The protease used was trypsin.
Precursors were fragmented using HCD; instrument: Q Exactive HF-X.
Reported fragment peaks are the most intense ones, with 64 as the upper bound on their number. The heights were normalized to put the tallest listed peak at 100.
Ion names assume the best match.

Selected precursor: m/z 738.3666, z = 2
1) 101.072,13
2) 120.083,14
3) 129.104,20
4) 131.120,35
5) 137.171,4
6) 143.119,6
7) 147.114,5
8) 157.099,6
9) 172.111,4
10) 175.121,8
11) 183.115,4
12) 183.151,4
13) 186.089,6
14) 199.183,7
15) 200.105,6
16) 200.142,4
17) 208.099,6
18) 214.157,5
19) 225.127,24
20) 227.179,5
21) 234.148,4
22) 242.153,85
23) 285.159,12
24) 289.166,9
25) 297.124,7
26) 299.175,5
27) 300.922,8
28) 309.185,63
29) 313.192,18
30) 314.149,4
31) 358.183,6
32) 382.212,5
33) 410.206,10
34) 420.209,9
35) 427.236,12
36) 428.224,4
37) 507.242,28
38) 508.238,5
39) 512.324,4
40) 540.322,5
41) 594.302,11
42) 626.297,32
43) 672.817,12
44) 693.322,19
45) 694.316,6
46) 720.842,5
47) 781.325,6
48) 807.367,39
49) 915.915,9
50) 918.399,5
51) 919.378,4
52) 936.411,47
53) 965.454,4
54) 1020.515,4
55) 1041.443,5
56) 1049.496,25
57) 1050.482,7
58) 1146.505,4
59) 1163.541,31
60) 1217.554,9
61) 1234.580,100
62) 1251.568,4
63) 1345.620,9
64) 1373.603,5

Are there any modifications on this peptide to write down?
No, none.

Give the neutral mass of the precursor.
It comes to 1474.719 Da, via (m/z − 1.00728) × 2.

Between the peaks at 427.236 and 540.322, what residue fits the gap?
For a gap of 113.086, the match is leucine or isoleucine (L/I), with residue mass 113.084.

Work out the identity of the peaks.
- y(1) +R, 175.121
- y(2) +N, 289.166
- y(3) +M, 420.209
- y(4) +S, 507.242
- y(5) +W, 693.322
- y(6) +N, 807.367
- y(7) +E, 936.411
- y(8) +L, 1049.496
- y(9) +N, 1163.541
- y(10) +A, 1234.580
- b(2) +IQ, 242.153
- b(3) +A, 313.192
- b(4) +N, 427.236
- b(5) +L, 540.322
- y(7)-18, 918.399
- y(7)-17, 919.378
- y(9)-17, 1146.505
- y(10)-17, 1217.554
- y(11)-17, 1345.620
- y(11)-18^2, 672.817
- b(2)-17, 225.127
- b(4)-17, 410.206
- a(2), 214.157
- a(5), 512.324
- internal QA-28, 172.111
- internal AN, 186.089
- internal QA, 200.105
- internal ANL, 299.175
- internal QAN, 314.149
- Imm-Q, 101.072

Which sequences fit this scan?
1) IQANLENWSMNR, probability 99%

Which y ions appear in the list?
y1, y2, y3, y4, y5, y6, y7, y8, y9 and y10.

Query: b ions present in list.
b2, b3, b4 and b5.